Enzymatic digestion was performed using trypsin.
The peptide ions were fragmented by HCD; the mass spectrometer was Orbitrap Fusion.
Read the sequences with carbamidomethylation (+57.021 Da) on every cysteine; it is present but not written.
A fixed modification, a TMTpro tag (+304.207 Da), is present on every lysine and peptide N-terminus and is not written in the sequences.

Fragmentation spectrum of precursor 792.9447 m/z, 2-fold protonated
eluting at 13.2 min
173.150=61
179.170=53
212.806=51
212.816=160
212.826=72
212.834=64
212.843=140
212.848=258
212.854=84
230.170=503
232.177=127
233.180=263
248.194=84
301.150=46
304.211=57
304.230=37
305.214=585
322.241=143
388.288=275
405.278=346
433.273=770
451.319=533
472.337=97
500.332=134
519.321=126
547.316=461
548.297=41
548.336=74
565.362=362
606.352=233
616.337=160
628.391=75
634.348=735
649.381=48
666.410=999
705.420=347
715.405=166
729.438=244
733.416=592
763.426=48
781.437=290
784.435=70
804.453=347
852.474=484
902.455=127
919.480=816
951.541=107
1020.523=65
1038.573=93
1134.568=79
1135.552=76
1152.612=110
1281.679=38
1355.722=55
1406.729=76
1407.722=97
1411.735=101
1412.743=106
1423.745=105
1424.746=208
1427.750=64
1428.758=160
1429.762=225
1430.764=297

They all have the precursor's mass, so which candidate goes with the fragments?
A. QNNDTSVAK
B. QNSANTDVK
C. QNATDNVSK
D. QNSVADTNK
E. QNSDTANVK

D, namely QNSVADTNK. Looking at matched b and y ions, we get 6 for A, 8 for B, 6 for C, 16 for D and 8 for E.

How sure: almost certain, 99%
Labelled peaks:
mz,ion
301.150,internal NSV
305.214,whole tag
405.278,a1
433.273,b1
451.319,y1
519.321,a2
547.316,b2
548.336,y2-17
565.362,y2
606.352,a3
616.337,b3-18
634.348,b3
649.381,y3-17
666.410,y3
705.420,a4
715.405,b4-18
733.416,b4
763.426,y4-18
781.437,y4
784.435,prec-17^2+
804.453,b5
852.474,y5
902.455,b6-17
919.480,b6
951.541,y6
1020.523,b7
1038.573,y7
1134.568,b8
1152.612,y8